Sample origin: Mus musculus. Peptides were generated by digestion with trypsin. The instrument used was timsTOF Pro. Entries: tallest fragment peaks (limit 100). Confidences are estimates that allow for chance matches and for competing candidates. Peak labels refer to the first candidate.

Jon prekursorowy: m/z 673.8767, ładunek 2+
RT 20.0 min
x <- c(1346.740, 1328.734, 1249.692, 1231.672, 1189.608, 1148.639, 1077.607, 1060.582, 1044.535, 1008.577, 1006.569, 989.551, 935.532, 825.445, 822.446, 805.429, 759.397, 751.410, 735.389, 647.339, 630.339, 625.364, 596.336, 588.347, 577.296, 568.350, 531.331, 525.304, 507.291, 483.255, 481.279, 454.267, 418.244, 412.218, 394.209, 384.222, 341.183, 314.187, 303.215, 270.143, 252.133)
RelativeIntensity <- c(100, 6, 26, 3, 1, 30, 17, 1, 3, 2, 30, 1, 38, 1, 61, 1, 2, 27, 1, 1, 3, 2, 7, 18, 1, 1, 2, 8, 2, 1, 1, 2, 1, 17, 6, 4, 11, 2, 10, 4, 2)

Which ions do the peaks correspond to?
{"y2 +KR": 303.22, "y3 +D": 418.24, "y4 +L": 531.33, "y5 +G": 588.35, "y6 +Y": 751.41, "y7 +A": 822.45, "y8 +I": 935.53, "y9 +A": 1006.57, "y10 +A": 1077.61, "y11 +A": 1148.64, "y12 +T": 1249.69, "b3 +PTA": 270.14, "b4 +A": 341.18, "b5 +A": 412.22, "b6 +I": 525.30, "b7 +A": 596.34, "b8 +Y": 759.40, "b11 +GLD": 1044.54, "y7-NH3": 805.43, "y9-NH3": 989.55, "y10-NH3": 1060.58, "y12-H2O": 1231.67, "b3-H2O": 252.13, "b5-H2O": 394.21, "b6-H2O": 507.29, "a5": 384.22, "a7": 568.35, "prec": 1346.74}

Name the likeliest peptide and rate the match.
PTAAAIAYGLDKR, 99%